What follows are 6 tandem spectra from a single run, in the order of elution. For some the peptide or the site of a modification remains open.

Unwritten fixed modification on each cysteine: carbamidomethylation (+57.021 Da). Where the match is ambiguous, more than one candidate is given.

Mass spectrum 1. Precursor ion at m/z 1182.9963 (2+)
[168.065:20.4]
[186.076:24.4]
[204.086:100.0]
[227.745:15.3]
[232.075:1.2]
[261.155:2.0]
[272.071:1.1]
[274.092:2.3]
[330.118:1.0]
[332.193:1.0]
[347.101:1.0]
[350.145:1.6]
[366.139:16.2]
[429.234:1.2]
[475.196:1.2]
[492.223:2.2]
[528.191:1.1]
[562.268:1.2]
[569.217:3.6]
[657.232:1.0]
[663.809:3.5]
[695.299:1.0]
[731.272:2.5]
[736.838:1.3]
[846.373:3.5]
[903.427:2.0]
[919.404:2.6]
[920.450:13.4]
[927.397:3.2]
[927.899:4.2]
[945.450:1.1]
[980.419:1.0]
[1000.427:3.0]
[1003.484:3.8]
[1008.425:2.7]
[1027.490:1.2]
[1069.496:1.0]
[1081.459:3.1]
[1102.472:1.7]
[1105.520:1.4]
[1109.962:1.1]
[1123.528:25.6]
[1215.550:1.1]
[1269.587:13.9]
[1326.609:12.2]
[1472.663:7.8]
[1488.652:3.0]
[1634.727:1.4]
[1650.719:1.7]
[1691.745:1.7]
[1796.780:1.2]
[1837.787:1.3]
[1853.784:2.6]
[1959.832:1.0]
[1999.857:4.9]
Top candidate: LSVECAN[+1444.5339]K, very likely
PTMs: an N-glycan of composition HexNAc4Hex3Fuc1 on N7; Calculated monoisotopic mass: 2363.9772 Da; Share of listed intensity explained: 76%; Backbone bonds with an ion: 3 of 7; Measured neutral mass: 2363.978 Da
Annotated peaks:
mz,ion
168.065,HexNAc-2H2O
186.076,HexNAc-H2O
204.086,HexNAc
232.075,CA internal
261.155,y2
332.193,y3
366.139,HexHexNAc
429.234,b4
475.196,y4-NH3
492.223,y4
528.191,Hex2HexNAc
562.268,Y1++
663.809,Y2++
736.838,Y2+Fuc++
920.450,Y0
1123.528,Y1
1269.587,Y1+Fuc
1326.609,Y2
1472.663,Y2+Fuc
1488.652,Y3
1650.719,Y4

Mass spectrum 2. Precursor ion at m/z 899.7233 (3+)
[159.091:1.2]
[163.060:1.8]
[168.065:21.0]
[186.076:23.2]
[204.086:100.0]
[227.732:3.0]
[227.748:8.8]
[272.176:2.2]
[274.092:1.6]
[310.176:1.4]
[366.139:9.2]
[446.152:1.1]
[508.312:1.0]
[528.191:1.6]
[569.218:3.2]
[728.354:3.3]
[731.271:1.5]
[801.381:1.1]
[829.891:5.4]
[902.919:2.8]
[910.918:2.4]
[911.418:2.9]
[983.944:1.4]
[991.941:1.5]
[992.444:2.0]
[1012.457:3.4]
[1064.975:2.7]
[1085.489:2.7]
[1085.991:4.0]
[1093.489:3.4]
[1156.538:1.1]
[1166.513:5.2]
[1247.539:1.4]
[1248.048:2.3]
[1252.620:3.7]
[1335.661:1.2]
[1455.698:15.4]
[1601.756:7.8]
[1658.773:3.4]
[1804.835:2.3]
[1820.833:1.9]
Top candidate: WIN[+1444.5339]DTDVVYK, very likely
PTMs: an N-glycan of composition HexNAc4Hex3Fuc1 on N3; Calculated monoisotopic mass: 2696.1474 Da; Share of listed intensity explained: 82%; Backbone bonds with an ion: 2 of 9; Measured neutral mass: 2696.148 Da
Annotated peaks:
mz,ion
159.091,imm. W
168.065,HexNAc-2H2O
186.076,HexNAc-H2O
204.086,HexNAc
272.176,a2
310.176,y2
366.139,HexHexNAc
446.152,NDTD internal
508.312,y4
528.191,Hex2HexNAc
728.354,Y1++
801.381,Y1+Fuc++
829.891,Y2++
902.919,Y2+Fuc++
910.918,Y3++
911.418,Y3++ M+1
991.941,Y4++
992.444,Y4++ M+1
1252.620,Y0
1455.698,Y1
1601.756,Y1+Fuc
1658.773,Y2
1804.835,Y2+Fuc
1820.833,Y3

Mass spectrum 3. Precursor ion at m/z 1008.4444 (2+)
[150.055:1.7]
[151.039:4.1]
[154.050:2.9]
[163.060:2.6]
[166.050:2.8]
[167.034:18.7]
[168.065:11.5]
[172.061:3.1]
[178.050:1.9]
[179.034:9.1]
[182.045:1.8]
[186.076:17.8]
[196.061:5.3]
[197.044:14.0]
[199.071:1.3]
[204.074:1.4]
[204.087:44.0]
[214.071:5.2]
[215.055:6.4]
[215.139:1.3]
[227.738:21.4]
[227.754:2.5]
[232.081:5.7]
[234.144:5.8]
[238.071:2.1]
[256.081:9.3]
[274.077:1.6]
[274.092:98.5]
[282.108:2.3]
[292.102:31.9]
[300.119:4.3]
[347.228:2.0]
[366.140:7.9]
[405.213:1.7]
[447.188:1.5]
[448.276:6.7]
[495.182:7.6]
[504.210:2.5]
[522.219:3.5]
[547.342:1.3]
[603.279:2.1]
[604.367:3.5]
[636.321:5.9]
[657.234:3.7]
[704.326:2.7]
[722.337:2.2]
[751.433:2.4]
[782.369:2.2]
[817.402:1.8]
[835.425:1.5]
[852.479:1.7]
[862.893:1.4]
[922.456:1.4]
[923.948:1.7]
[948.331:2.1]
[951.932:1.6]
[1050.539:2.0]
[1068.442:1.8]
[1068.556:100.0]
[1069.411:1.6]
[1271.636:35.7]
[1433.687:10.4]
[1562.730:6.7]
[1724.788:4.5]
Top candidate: DTTFGVTLSK plus O-linked sugar of composition HexNAc1Hex1NeuAc2 (+947.323 Da), site not determined, very likely
Measured neutral mass: 2014.874 Da
Annotated peaks:
mz,ion
168.065,HexNAc-2H2O
186.076,HexNAc-H2O
199.071,b2-H2O
204.087,HexNAc
215.139,TL internal
234.144,y2
274.092,NeuAc-H2O
292.102,NeuAc
300.119,b3-H2O
347.228,y3
366.140,HexHexNAc
405.213,TFGV internal
447.188,b4-H2O
448.276,y4
504.210,b5-H2O
522.219,b5
547.342,y5
603.279,b6-H2O
604.367,y6
636.321,Y1++
657.234,HexHexNAcNeuAc
704.326,b7-H2O
722.337,b7
751.433,y7
817.402,b8-H2O
835.425,b8
852.479,y8
922.456,b9
1068.556,Y0
1271.636,Y1

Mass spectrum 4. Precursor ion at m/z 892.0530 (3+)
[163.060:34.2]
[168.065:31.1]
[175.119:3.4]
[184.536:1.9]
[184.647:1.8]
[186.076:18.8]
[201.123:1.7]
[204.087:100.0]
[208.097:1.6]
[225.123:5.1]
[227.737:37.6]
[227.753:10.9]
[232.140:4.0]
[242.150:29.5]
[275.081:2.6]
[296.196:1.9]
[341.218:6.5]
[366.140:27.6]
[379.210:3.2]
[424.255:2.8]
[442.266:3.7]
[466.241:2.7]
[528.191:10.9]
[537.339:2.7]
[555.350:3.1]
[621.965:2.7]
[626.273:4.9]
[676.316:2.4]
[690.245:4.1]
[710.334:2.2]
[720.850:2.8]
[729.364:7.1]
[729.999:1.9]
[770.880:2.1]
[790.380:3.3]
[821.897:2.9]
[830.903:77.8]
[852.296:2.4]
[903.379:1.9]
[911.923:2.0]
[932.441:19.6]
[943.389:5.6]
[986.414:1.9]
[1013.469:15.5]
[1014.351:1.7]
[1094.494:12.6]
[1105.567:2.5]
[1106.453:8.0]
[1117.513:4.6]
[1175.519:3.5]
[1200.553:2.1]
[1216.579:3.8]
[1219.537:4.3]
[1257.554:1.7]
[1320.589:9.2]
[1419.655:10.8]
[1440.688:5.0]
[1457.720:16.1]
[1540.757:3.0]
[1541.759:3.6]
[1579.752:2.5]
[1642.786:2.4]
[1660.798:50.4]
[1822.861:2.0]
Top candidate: LQVTLYN[+1216.4229]CSFGR, very likely
PTMs: an N-glycan of composition HexNAc2Hex5 on N7; Calculated monoisotopic mass: 2673.1362 Da; Share of listed intensity explained: 73%; Backbone bonds with an ion: 9 of 11; Measured neutral mass: 2673.137 Da
Annotated peaks:
mz,ion
168.065,HexNAc-2H2O
175.119,y1
186.076,HexNAc-H2O
201.123,VT internal
204.087,HexNAc
225.123,b2-NH3
232.140,y2
242.150,b2
275.081,NC internal
341.218,b3
366.140,HexHexNAc
379.210,y3
424.255,b4-H2O
442.266,b4
466.241,y4
528.191,Hex2HexNAc
537.339,b5-H2O
555.350,b5
621.965,Y2+++
626.273,y5
729.364,Y0++
729.999,Y4+++
830.903,Y1++
903.379,y7
932.441,Y2++
1013.469,Y3++
1094.494,Y4++
1117.513,y9
1175.519,Y5++
1216.579,y10
1457.720,Y0
1660.798,Y1

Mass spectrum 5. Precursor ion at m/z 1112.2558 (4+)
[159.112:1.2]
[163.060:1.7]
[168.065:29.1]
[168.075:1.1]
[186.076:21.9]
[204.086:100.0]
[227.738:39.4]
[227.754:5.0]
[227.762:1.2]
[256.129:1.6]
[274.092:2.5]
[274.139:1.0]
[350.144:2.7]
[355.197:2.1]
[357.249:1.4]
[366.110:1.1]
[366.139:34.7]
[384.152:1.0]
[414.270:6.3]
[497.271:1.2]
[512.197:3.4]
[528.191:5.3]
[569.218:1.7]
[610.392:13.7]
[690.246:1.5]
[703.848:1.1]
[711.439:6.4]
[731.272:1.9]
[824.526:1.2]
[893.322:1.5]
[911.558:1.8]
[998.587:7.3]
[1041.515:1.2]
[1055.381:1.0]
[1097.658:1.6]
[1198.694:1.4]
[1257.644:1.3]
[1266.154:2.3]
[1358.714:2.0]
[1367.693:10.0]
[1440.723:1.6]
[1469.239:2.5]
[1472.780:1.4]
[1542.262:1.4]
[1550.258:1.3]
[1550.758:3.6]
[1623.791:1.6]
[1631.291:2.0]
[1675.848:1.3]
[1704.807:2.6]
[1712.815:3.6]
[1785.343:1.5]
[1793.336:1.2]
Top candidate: SVSVAAGDSATLNCTVSSLTPVGPIK carrying about 1915 Da of N-glycan of unsettled composition, very likely
Measured neutral mass: 4444.994 Da
Annotated peaks:
mz,ion
159.112,a2
168.065,HexNAc-2H2O
186.076,HexNAc-H2O
204.086,HexNAc
256.129,b3-H2O
274.139,b3
355.197,b4-H2O
357.249,y3
366.139,HexHexNAc
414.270,y4
497.271,b6-H2O
512.197,HexHexNAcFuc
528.191,Hex2HexNAc
610.392,y6
711.439,y7
824.526,y8
911.558,y9
998.587,y10
1041.515,b12-H2O
1097.658,y11
1198.694,y12
1266.154,Y0++
1358.714,y13
1367.693,Y1++
1440.723,Y1+Fuc++
1469.239,Y2++
1472.780,y14
1542.262,Y2+Fuc++
1550.258,Y3++
1550.758,Y3++ M+1
1631.291,Y4++

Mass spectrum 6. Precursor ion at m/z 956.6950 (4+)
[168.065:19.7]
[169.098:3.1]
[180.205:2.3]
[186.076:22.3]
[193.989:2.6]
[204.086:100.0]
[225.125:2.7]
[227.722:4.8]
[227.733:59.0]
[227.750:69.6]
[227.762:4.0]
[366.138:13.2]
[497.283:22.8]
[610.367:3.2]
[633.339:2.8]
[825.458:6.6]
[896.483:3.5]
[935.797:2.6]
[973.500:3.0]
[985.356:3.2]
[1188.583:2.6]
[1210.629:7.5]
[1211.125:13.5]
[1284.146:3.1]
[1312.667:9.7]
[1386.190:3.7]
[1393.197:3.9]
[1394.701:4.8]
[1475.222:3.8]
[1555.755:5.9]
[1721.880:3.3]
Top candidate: unknown
Measured neutral mass: 3822.751 Da

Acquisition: The sample was digested using trypsin. MS2 fragmentation method: HCD.